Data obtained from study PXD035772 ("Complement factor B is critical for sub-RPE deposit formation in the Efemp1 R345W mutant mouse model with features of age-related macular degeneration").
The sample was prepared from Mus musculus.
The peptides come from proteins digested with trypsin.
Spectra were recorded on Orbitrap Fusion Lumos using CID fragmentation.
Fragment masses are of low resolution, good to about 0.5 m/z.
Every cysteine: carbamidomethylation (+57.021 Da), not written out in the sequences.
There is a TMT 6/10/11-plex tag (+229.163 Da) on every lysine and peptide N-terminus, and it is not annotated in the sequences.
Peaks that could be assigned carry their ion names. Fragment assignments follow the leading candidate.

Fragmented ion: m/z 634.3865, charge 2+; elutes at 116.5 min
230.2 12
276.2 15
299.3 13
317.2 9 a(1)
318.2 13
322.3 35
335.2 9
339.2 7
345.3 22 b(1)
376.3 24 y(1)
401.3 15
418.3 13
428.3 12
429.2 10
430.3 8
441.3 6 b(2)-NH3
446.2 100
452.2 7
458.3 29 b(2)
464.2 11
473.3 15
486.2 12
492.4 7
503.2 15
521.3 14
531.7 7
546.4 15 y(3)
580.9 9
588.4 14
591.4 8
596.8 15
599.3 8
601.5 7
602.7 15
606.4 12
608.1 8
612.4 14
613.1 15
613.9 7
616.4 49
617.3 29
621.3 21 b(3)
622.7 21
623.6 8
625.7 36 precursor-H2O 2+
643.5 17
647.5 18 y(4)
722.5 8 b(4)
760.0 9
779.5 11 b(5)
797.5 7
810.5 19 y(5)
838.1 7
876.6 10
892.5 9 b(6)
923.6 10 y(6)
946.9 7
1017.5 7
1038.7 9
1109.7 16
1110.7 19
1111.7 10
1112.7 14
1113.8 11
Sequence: DLYTGLK
Probability correct: 0.50
Lower-ranked matches: DLYTGIK (confidence 0.50)
These differ only by I and L, which have the same mass.
Measured neutral mass: 1266.758 Da